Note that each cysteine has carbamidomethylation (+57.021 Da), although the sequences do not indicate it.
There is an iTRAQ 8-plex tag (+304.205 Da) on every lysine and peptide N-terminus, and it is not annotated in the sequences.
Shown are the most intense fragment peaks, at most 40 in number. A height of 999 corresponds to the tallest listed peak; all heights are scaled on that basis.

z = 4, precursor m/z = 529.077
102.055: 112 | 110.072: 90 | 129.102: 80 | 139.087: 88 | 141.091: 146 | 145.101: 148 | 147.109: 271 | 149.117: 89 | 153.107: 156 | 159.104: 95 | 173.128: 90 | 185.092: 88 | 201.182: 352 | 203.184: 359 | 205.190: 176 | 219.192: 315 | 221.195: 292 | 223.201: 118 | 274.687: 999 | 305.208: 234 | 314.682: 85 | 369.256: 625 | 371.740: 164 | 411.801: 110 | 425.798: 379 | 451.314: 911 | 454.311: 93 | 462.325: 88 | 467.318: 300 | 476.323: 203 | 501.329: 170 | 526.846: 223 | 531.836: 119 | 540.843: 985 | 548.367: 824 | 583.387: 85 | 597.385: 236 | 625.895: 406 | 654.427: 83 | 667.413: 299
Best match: KLTELGTVDPK
Probability: 0.99
Mods: only the fixed ones | Elemental formula: C74[13C]21H165N22[15N]3O27 | Theoretical neutral mass: 2112.2922 Da | Intensity explained: 62% | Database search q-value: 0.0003 | Neutral mass: 2112.279 Da | Residues the ladder does not order: T7-D9
Peak annotations: 451.31 y1 | 548.37 y2 | 274.69 y2^2+ | 369.26 b1^2+ | 425.80 b2^2+ | 476.32 b3^2+ | 540.84 b4^2+ | 597.39 b5^2+ | 625.90 b6^2+ | 467.32 b3-H2O^2+ | 531.84 b4-H2O^2+ | 667.41 b7-H2O^2+ | 102.06 immonium E | 305.21 intact tag

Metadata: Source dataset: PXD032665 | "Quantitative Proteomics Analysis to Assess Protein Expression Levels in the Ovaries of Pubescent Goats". Sample origin: Capra hircus. Sample conditions: strain: Anhui white goat; material: ovary; itraq mix: prepubertal and pubertal ovaries. The proteins were cleaved with trypsin. Spectra were acquired on Q Exactive HF.